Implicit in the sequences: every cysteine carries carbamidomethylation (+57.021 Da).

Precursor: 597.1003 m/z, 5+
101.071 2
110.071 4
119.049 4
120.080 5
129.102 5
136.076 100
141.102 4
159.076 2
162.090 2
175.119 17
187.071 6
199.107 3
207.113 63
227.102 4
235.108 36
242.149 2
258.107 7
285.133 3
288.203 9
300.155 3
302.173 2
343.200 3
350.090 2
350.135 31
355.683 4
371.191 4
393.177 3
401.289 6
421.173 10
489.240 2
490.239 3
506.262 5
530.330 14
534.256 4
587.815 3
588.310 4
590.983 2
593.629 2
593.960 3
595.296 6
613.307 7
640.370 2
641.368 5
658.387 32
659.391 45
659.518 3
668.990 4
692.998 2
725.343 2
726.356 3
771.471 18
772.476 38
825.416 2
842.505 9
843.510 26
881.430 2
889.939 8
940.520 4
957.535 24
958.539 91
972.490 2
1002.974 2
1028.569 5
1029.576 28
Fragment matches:
y(1)+	175.12
y(6)+	726.36
y(7)+	825.42
y(8)+	972.49
y(16)++	889.94
y(16)+++	593.63
y(18)++	1002.97
y(18)+++	668.99
b(2)+	285.13
b(5)+	613.31
b(6)++	355.68
y(16)-NH3++	881.43
b(5)-H2O+	595.30
immonium Q	101.07
immonium H	110.07
immonium F	120.08
immonium Y	136.08
y(16)+++ M+1	593.96
Candidate peptides:
1. FHIQSPVPAPEPGKNTGDHFVLYMGSR | 90%
Modifications: none | Elemental formula: C135H201N37O38S | Theoretical neutral mass: 2980.4654 Da | Matched intensity: 23% | Precursor neutral mass: 2980.465 Da | Residues whose order the peaks leave open: F1-H2, I3-S5, V7-A9, P10-E11, P12-H19, L22-S26
Likely also present: YADALQEIIR/2 at m/z 596.32, with b(2)+ 235.11, y(2)+ 288.20, b(3)+ 350.14, b(4)+ 421.17, y(4)+ 530.33, b(5)+ 534.26, y(5)+ 658.39, y(6)+ 771.47, y(7)+ 842.51, y(8)+ 957.54, y(9)+ 1028.57

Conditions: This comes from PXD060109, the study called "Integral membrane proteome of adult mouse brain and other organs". Sample species: Mus musculus. Experimental condition: genotype: wild type; material: lung; extract: integral membrane fraction (carbonate-extracted); time: adult. Enzyme: trypsin.